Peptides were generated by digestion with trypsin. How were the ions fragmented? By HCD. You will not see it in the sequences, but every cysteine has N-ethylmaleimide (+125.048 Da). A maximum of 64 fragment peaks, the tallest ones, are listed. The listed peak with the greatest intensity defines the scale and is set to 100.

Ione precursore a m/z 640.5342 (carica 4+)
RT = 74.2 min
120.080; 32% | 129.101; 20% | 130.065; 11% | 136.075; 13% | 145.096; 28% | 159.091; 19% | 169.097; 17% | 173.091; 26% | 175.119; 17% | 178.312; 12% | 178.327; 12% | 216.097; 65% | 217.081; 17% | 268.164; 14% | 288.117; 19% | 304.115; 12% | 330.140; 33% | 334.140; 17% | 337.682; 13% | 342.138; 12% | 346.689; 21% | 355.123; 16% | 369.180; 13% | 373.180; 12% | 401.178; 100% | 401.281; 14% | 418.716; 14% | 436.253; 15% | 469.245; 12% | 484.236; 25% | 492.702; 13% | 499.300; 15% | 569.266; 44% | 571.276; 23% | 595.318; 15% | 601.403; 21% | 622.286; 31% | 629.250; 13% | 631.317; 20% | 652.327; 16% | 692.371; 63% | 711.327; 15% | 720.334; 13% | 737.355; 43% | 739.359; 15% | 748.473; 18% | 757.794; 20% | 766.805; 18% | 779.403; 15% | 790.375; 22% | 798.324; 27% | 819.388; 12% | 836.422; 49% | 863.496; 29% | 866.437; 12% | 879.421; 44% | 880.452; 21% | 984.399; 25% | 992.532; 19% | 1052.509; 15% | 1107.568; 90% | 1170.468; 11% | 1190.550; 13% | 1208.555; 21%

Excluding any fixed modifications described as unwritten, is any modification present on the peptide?
The answer is no.

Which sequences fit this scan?
REHDEMWWSMSGFTSPGTVYR (confidence 0.99)

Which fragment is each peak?
y1 (175.12) | y5 (595.32) | y6 (692.37) | y6++ (346.69) | y7 (779.40) | y8 (880.45) | b5++ (334.14) | b6 (798.32) | b7 (984.40) | b7++ (492.70) | b8 (1170.47) | b12++ (766.81) | y6-H2O++ (337.68) | b12-H2O++ (757.79) | F immonium (120.08) | Y immonium (136.08) | W immonium (159.09)

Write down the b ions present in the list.
b5, b6, b7, b8 and b12.